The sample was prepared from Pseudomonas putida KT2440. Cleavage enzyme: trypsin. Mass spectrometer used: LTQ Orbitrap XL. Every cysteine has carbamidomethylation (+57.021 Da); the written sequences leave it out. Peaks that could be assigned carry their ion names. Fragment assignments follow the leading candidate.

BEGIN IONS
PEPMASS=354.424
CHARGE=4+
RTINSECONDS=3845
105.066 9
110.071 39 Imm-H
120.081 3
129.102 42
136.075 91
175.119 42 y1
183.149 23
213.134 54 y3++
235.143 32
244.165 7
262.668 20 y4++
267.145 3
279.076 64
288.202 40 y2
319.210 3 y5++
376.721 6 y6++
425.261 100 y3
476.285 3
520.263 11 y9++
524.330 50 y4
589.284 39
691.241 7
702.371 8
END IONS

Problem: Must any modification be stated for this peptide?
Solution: No modifications to list.

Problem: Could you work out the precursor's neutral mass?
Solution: (m/z − 1.00728) × 4 = 1413.667 Da.

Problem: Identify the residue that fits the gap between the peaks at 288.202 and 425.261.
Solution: Gap of 137.059 observed, consistent with residue mass 137.059 for histidine (H).

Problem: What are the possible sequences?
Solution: SCKGDDDLVHIR
Conf.: almost certain
Close rivals: -